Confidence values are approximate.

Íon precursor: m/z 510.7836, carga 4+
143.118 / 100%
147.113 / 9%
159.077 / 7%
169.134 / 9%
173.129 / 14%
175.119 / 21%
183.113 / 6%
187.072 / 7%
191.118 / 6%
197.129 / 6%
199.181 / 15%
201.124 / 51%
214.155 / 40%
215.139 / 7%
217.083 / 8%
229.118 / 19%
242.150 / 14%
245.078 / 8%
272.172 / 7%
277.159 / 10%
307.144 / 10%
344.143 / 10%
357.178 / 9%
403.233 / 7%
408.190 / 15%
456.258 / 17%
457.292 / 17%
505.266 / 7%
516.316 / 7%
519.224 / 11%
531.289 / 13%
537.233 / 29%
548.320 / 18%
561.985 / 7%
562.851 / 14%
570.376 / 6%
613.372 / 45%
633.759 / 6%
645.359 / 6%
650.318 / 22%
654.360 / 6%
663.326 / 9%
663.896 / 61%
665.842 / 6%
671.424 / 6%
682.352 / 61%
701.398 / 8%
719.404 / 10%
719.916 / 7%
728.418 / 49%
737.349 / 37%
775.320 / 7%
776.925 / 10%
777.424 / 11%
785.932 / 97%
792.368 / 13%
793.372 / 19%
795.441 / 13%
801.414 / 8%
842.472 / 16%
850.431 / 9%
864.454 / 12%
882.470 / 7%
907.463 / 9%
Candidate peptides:
1) [Carbamidomethyl]-LADLDETTTRPVTLGKPR, probability 0.55
Neutral mass: 2039.105 Da
Marked peaks: 175.119: y1, 272.172: y2, 457.292: y4, 570.376: y5, 671.424: y6, 562.851: y10^2, 613.372: y11^2, 663.896: y12^2, 728.418: y13^2, 785.932: y14^2, 842.472: y15^2, 561.985: y15^3, 242.150: b2, 357.178: b3, 776.925: y14-18^2, 777.424: y14-17^2, 143.118: a1, 214.155: a2, 159.077: internal AD-28, 169.134: internal PV-28, 173.129: internal VT-28, 183.113: internal VT-18, 187.072: internal AD, 197.129: internal PV, 201.124: internal VT, 215.139: internal TL, 217.083: internal DE-28, 229.118: internal DL, 245.078: internal DE, 344.143: internal DLD, 456.258: internal TTRP

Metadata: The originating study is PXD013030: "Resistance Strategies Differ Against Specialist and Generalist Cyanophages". Sample conditions: organism: Synechococcus; treatment: cyanophage infection. The sample was digested using trypsin. The fragmentation method was HCD, and the measurements were made on Q Exactive.